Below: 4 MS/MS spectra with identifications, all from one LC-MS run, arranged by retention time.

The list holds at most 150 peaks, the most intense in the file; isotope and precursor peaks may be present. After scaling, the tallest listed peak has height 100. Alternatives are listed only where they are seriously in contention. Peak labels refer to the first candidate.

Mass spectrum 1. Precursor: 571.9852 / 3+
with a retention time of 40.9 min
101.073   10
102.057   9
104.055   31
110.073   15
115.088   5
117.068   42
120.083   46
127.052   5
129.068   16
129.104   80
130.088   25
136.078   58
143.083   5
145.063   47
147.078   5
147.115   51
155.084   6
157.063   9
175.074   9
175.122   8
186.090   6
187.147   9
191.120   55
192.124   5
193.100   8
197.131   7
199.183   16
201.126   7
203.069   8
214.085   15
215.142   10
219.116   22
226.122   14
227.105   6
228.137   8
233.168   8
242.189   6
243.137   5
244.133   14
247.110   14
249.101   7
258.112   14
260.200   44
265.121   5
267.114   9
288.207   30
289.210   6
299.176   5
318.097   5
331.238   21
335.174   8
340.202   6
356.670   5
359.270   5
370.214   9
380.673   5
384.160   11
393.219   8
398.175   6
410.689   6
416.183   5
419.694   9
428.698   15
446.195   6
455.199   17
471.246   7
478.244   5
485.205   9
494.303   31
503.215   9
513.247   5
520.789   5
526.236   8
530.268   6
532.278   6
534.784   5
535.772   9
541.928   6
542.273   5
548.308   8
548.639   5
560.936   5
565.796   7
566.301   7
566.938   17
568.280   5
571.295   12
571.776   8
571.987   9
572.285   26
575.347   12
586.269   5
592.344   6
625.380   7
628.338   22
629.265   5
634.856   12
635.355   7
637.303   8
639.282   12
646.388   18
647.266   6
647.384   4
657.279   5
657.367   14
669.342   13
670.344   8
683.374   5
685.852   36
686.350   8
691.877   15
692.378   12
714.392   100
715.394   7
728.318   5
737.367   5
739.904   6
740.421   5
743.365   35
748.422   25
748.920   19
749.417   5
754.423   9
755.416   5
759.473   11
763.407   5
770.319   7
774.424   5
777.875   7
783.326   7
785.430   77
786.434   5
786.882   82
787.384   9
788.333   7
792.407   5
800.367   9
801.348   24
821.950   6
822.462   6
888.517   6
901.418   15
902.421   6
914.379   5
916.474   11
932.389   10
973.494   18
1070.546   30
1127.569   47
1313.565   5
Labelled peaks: 147.115 [y1 +K], 260.200 [y2 +I], 359.270 [y3 +V], 575.347 [y5 +SE], 646.388 [y6 +A], 759.473 [y7 +L], 888.517 [y8 +E], 634.856 [y11^2+ +HDK], 691.877 [y12^2+ +N], 748.422 [y13^2+ +I], 821.950 [y14^2+ +F], 548.308 [y14^3+], 219.116 [b2 +AF], 478.244 [b8^2+], 534.784 [b9^2+ +L], 129.104 [y1-H2O], 130.088 [y1-NH3], 242.189 [y2-H2O], 739.904 [y13-NH3^2+], 669.342 [b12-H2O^2+], 191.120 [a2], 571.987 [prec^3+], 102.057 [E immonium], 110.073 [H immonium], 120.083 [F immonium], 192.124 [a2 M+1], 548.639 [y14^3+ M+1], 635.355 [y11^2+ M+1], 692.378 [y12^2+ M+1], 748.920 [y13^2+ M+1], 749.417 [y13^2+ M+2]
Top hit: AFINHDKELASEVIK
Est. probability: 99%
Close rivals: nothing close
Precursor error: +14.0 ppm | Residues the ladder does not order: H5-K7, S11-E12
Probably mixed in: GSSDDKGPGMAGYYALK [z=3] - 145.063 [b2], 331.238 [y3], 494.303 [y4], 657.367 [y5], 714.392 [y6], 785.430 [y7], 801.348 [b9], 916.474 [y8], 932.389 [b10], 973.494 [y9], 1070.546 [y10], 1127.569 [y11]

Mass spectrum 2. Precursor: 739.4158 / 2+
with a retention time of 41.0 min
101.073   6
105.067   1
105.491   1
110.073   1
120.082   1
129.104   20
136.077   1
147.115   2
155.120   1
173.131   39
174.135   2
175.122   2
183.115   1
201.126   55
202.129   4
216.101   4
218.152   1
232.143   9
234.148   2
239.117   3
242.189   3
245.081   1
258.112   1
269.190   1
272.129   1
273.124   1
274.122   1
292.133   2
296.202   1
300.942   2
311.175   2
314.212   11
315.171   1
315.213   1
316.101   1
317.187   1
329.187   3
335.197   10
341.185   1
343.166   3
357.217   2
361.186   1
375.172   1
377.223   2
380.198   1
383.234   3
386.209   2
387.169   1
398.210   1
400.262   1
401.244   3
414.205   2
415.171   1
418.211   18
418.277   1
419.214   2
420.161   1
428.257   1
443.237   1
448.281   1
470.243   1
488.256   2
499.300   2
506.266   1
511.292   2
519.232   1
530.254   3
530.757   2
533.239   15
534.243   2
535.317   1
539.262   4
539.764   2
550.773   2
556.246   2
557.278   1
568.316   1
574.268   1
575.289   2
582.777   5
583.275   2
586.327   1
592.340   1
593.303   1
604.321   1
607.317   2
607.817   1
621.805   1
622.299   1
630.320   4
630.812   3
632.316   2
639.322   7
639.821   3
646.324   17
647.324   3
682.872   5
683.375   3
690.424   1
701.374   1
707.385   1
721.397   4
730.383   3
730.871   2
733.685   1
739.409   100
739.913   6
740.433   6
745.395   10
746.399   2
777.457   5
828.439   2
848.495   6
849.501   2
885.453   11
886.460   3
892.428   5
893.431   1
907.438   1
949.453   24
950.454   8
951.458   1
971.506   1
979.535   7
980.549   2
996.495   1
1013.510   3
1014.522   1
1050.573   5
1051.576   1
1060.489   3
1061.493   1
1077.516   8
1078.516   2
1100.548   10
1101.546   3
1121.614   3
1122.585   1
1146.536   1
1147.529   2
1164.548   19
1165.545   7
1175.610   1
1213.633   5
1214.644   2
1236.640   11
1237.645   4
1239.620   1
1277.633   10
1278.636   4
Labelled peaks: 175.122 [y1 +R], 690.424 [y6], 777.457 [y7 +S], 848.495 [y8 +A], 979.535 [y9 +M], 1050.573 [y10 +A], 1121.614 [y11 +A], 1236.640 [y12 +D], 682.872 [y13^2+ +K], 242.189 [b2 +IK], 357.217 [b3 +D], 428.257 [b4 +A], 701.374 [b7 +AMA], 400.262 [a4], 683.375 [y13^2+ M+1], 849.501 [y8 M+1], 1051.576 [y10 M+1], 1237.645 [y12 M+1]
Top hit: IKDAAMASTITLSR
Est. probability: 90%
Close rivals: nothing close
Precursor error: +13.5 ppm | Residues the ladder does not order: T9-S13

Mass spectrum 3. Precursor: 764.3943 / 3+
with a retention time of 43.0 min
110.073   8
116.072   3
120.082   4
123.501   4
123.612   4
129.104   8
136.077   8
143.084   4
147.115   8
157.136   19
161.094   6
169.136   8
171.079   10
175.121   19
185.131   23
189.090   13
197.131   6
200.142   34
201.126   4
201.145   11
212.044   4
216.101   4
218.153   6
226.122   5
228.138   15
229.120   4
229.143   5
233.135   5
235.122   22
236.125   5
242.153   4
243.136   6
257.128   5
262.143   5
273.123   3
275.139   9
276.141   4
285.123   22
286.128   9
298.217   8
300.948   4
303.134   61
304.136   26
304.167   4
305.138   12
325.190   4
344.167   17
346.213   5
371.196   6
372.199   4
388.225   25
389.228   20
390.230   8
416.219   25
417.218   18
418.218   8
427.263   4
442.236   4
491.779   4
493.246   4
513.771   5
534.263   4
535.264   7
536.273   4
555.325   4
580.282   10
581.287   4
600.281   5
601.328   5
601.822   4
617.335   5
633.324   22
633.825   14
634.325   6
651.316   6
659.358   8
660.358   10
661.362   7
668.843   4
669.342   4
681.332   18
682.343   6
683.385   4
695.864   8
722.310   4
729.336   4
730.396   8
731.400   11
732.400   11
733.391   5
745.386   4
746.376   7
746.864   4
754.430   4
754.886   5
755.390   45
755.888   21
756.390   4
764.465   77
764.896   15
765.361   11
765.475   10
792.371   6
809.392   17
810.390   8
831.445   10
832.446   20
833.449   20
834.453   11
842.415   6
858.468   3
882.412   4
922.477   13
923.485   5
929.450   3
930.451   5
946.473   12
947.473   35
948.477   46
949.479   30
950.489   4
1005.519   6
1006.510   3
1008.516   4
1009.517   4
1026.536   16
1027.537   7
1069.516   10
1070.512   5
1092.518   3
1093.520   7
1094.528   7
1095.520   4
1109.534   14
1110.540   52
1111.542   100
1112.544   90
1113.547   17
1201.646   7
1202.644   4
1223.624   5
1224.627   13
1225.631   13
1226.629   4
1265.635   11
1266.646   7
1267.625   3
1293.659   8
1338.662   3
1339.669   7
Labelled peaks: 147.115 [y1 +K], 218.153 [y2 +A], 346.213 [y4 +GA], 493.246 [y5 +M[Oxidation]], 580.282 [y6 +S], 681.332 [y7 +T], 809.392 [y8 +Q], 922.477 [y9 +I], 1069.516 [y10 +M[Oxidation]], 535.264 [y10^2+], 1265.635 [y12 +PV], 633.324 [y12^2+], 668.843 [y13^2+ +A], 185.131 [b2 +AI], 298.217 [b3 +L], 427.263 [b4 +E], 555.325 [b6 +GA], 683.385 [b7 +Q], 1026.536 [b11], 129.104 [y1-H2O], 200.142 [y2-H2O], 201.126 [y2-NH3], 617.335 [y7-CH4SO], 792.371 [y8-NH3], 1005.519 [y10-CH4SO], 1201.646 [y12-CH4SO], 601.328 [y12-CH4SO^2+], 1008.516 [b11-H2O], 157.136 [a2], 257.128 [int(GAQ)], 273.123 [int(ASN)], 344.167 [int(PVM[Oxidation])], 371.196 [int(LEGA)], 201.145 [y2-H2O M+1], 581.287 [y6 M+1], 633.825 [y12^2+ M+1], 634.325 [y12^2+ M+2], 669.342 [y13^2+ M+1], 810.390 [y8 M+1], 923.485 [y9 M+1], 1009.517 [b11-H2O M+1], 1027.537 [b11 M+1], 1070.512 [y10 M+1], 1202.644 [y12-CH4SO M+1], 1266.646 [y12 M+1]
Top hit: AILEGAQASNAPVM[Oxidation]IQTSM[Oxidation]GAAK
Est. probability: 99%
Close rivals: nothing close
Precursor error: +13.7 ppm | Residues the ladder does not order: A1-I2, G5-A6, A8-N10, P12-V13, G20-A21

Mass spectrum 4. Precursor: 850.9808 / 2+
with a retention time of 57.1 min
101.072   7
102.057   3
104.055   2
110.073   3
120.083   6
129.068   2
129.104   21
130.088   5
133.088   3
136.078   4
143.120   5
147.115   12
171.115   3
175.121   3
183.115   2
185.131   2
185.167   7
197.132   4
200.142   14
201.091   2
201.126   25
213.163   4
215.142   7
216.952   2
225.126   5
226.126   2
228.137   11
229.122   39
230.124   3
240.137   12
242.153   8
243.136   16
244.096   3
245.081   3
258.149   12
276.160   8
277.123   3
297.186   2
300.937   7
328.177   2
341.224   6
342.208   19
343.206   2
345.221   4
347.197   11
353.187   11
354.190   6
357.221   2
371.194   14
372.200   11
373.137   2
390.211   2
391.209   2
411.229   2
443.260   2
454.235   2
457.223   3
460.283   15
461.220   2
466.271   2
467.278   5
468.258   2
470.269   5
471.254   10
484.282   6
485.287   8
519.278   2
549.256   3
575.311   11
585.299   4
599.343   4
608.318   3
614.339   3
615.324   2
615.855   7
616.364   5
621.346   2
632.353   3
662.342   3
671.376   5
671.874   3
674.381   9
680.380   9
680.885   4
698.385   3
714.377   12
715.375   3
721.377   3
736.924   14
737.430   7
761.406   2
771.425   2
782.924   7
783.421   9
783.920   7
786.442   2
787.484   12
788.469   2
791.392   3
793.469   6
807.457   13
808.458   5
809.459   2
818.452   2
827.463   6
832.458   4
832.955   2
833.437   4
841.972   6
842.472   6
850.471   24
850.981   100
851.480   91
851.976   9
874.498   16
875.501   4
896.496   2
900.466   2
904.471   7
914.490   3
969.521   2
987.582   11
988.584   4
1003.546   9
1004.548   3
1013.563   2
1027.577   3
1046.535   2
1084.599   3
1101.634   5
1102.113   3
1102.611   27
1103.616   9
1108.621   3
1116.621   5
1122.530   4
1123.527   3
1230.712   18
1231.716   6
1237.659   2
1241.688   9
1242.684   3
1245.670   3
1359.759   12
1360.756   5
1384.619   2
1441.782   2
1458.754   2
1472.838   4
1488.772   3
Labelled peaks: 147.115 [y1 +K], 276.160 [y2 +E], 347.197 [y3 +A], 460.283 [y4 +L], 575.311 [y5 +D], 674.381 [y6 +V], 874.498 [y8 +SI], 987.582 [y9 +L], 1102.611 [y10 +D], 1230.712 [y11 +K], 615.855 [y11^2+], 1359.759 [y12 +E], 680.380 [y12^2+], 1472.838 [y13 +I], 736.924 [y13^2+], 793.469 [y14^2+ +I], 229.122 [b2 +DI], 342.208 [b3 +I], 471.254 [b4 +E], 599.343 [b5 +K], 714.377 [b6 +D], 827.463 [b7 +L], 914.490 [b8 +S], 1027.577 [b9 +I], 1241.688 [b11 +VD], 621.346 [b11^2+], 129.104 [y1-H2O], 130.088 [y1-NH3], 258.149 [y2-H2O], 443.260 [y4-NH3], 485.287 [y9-H2O^2+], 1084.599 [y10-H2O], 671.376 [y12-H2O^2+], 896.496 [b8-H2O], 201.126 [a2], 841.972 [prec-H2O^2+], 850.981 [prec^2+], 185.131 [int(LA)], 201.091 [int(AE)], 215.142 [int(IE-CO)], 225.126 [int(IE-H2O)], 243.136 [int(IE)], 102.057 [E immonium], 230.124 [b2 M+1], 671.874 [y12-H2O^2+ M+1], 680.885 [y12^2+ M+1], 715.375 [b6 M+1], 737.430 [y13^2+ M+1], 842.472 [prec-H2O^2+ M+1], 851.480 [prec^2+ M+1], 851.976 [prec^2+ M+2], 875.501 [y8 M+1], 988.584 [y9 M+1], 1103.616 [y10 M+1], 1231.716 [y11 M+1], 1242.684 [b11 M+1], 1360.756 [y12 M+1]
Top hit: DIIEKDLSIVDLAEK
Est. probability: 99%
Close rivals: nothing close
Precursor error: +13.3 ppm | Residues the ladder does not order: none
Probably mixed in: LVDQEIVLEISDEAK [z=2] - 213.163 [b2], 549.256 [y5], 585.299 [b5], 662.342 [y6], 698.385 [b6], 791.392 [y7], 904.471 [y8], 1003.546 [y9], 1245.670 [y11], 1488.772 [y13]

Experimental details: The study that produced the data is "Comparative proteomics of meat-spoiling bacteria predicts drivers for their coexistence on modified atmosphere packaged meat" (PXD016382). The enzyme used for digestion was trypsin. The measurements used Q Exactive HF-X as the mass spectrometer and HCD for fragmentation.